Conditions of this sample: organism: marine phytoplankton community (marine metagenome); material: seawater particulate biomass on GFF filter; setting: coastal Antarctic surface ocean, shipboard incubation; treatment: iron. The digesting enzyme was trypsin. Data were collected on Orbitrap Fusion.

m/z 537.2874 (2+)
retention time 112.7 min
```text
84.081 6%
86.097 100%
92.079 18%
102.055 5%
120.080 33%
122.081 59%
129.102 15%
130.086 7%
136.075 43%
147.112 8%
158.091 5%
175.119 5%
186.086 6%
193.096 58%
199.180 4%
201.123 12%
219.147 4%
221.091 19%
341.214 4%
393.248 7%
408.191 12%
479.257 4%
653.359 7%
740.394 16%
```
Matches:
1. GYISPYFVK (very high)
Monoisotopic mass: 1072.5593 Da | Share of listed intensity explained: 75% | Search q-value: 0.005 | Neutral mass: 1072.560 Da
Peak annotations: y1 at 147.11, y3 at 393.25, y5 at 653.36, y6 at 740.39, b2 at 221.09, y1-H2O at 129.10, y1-NH3 at 130.09, a2 at 193.10, internal IS at 201.12, internal PYF at 408.19, immonium K-NH3 at 84.08, immonium L/I at 86.10, immonium F at 120.08, immonium Y at 136.08